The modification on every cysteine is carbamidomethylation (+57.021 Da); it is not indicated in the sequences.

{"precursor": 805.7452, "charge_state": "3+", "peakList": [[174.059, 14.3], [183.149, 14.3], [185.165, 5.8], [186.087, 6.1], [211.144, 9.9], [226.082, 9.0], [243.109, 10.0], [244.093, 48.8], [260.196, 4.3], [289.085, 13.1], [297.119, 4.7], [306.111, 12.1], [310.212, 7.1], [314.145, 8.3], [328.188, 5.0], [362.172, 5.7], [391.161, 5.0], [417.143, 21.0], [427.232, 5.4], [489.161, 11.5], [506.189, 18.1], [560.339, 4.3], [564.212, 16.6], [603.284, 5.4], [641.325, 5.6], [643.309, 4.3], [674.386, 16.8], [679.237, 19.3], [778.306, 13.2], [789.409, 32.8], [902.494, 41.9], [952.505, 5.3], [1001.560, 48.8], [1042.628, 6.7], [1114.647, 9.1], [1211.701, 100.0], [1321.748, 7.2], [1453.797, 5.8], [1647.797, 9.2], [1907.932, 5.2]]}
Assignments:
y2 260.20
y6 560.34
y7 674.39
y8 789.41
y9 902.49
y10 1001.56
y11 1114.65
y12 1211.70
y14 1453.80
b1 174.06
b2 289.09
b3 417.14
b4 564.21
b5 679.24
b6 778.31
y13-H2O 1321.75
int PI-CO 183.15
int AN 186.09
int PI 211.14
int NQ 243.11
int DQ 244.09
int PIV 310.21
int ANQ 314.15
int DVI 328.19
int FDV 362.17
int DQF 391.16
int IANQ 427.23
int DQFD 506.19
Peptide call: [+42.0106]-MDQFDVIANQPIVIDNGSGVIK, high
Formula: C106H171N27O35S
Bond coverage: 15 of 21
From protein: Beta-centractin (NEMVEDRAFT_v1g159077, A7RID7)

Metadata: organism=Nematostella vectensis. Proteins were cut into peptides with trypsin. Spectra from Q Exactive. The peak lists were processed by MaxQuant, which moves fragments of known charge to their 1+ m/z.